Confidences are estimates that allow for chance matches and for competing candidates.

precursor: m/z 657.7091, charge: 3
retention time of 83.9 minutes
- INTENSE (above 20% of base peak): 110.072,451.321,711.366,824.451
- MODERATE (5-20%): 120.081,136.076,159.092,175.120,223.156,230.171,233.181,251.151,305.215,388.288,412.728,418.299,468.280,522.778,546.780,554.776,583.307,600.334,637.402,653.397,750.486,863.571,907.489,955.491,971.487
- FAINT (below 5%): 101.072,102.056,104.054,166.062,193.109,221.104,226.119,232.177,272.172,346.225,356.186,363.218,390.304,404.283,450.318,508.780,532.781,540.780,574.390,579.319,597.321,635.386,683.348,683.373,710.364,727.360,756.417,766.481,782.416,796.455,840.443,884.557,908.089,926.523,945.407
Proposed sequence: (tmtpro)-YDQLM(ox)HLLWK(tmtpro) (confident, 99%)
Modified residues: a TMTpro tag on the N-terminus, oxidation on M5 and a TMTpro tag on K10 | Error: +5.6 ppm | Bonds covered: 9 of 9 | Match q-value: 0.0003
Assigned peaks:
- 110.07: immonium H
- 711.37: b(3)+
- 451.32: y(1)+
- 824.45: b(4)+
- 637.40: y(2)+
- 583.31: b(2)+
- 750.49: y(3)+
- 971.49: b(5)+
- 907.49: b(5)-CH4SO+
- 305.22: cleaved tag
- 554.78: b(6)++
- 251.15: int. HL
- 159.09: immonium W
- 136.08: immonium Y
- 223.16: int. HL-CO
- 863.57: y(4)+
- 468.28: b(1)+
- 104.05: immonium M
- 796.46: a(4)+
- 101.07: immonium Q
- 683.37: a(3)+

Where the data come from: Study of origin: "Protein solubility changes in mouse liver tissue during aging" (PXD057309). Origin (species): Mus musculus. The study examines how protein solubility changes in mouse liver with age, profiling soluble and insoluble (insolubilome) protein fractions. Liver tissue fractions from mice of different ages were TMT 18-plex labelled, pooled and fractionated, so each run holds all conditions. Sample details: run type: fraction series; material: liver; fraction: 22. The proteins underwent trypsin digestion. Setup: Orbitrap Exploris 480, HCD.